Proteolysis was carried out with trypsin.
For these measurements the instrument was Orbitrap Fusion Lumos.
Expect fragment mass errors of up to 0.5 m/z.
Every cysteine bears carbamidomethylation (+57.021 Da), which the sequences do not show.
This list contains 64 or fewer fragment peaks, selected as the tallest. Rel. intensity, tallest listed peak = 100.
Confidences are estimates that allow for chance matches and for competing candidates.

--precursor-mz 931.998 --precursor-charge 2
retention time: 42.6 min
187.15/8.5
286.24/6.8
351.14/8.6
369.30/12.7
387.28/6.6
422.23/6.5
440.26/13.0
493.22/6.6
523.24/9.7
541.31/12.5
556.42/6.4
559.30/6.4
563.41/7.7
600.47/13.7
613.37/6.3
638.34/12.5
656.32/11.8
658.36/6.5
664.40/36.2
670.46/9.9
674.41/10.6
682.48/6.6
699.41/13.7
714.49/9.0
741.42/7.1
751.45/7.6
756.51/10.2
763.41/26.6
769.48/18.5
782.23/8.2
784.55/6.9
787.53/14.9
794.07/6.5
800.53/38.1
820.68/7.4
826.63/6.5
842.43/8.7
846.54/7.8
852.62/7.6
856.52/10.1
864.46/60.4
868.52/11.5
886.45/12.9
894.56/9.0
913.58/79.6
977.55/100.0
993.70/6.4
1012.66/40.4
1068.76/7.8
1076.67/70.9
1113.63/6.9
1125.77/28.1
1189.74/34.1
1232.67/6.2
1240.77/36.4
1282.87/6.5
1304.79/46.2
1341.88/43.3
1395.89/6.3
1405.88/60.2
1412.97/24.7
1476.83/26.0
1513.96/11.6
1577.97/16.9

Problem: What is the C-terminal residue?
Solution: Arginine, R.

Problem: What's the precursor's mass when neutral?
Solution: With 1.00728 as the proton mass, (m/z − 1.00728) × 2 = 1861.981 Da.

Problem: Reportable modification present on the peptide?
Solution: Yes, the peptide has oxidation on M15.

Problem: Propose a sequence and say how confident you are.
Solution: EGVTATDLVLTVTQM(+15.99)LR (confidence 99%)

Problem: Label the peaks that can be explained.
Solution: b2+ = 187.15 | b3+ = 286.24 | b4-H2O+ = 369.30 | b4+ = 387.28 | b5-H2O+ = 440.26 | b6-H2O+ = 541.31 | b6+ = 559.30 | y4+ = 563.41 | b7-H2O+ = 656.32 | y5+ = 664.40 | b7+ = 674.41 | y6+ = 763.41 | b8-H2O+ = 769.48 | b8+ = 787.53 | y7-H2O+ = 846.54 | y7+ = 864.46 | b9-H2O+ = 868.52 | b9+ = 886.45 | y8+ = 977.55 | y9+ = 1076.67 | y10+ = 1189.74 | b13-H2O+ = 1282.87 | y11+ = 1304.79 | y12+ = 1405.88 | y13+ = 1476.83 | y14+ = 1577.97